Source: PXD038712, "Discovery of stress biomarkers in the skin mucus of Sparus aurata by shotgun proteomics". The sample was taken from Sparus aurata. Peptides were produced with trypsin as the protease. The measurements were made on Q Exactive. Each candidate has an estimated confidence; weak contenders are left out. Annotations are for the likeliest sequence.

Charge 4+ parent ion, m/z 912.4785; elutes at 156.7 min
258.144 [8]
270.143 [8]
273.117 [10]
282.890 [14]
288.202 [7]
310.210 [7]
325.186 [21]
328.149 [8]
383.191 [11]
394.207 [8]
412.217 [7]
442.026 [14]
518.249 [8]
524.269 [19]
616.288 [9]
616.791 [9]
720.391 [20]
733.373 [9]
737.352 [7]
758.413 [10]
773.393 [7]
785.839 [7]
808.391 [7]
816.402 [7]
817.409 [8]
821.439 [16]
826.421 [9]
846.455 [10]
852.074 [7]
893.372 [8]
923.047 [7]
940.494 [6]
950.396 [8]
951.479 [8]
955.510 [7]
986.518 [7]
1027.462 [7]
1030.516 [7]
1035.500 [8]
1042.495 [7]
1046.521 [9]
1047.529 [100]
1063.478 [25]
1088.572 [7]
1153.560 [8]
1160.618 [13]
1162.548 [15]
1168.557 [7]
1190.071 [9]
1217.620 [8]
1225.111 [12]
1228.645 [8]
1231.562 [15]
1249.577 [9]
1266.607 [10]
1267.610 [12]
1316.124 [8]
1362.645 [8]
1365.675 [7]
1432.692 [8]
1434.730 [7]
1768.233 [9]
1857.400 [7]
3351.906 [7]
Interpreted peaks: 273.117 NSA internal, 325.186 PIN internal, 328.149 PET internal, 412.217 PINS internal, 524.269 y9++, 616.288 b11-H2O++, 616.791 b11-H2O++ isotope, 720.391 y6, 816.402 b15-H2O++, 821.439 y7, 893.372 b7, 950.396 b8, 1030.516 y9-NH3, 1047.529 y9, 1063.478 b9, 1160.618 y10, 1162.548 b10, 1231.562 b11-H2O, 1249.577 b11, 1362.645 b12
Call: FPDRDFDGLVSISLSLLEPINSALPETPIFTDK, probability 0.90
PTMs: none
Formula: C167H260N38O53
Theoretical neutral mass: 3645.8818 Da
Intensity explained: 48%
Source protein: protein-arginine deiminase (PADI1, A0A671YIK1)
Position in protein: 284-316
Species: Sparus aurata
Neutral mass: 3645.885 Da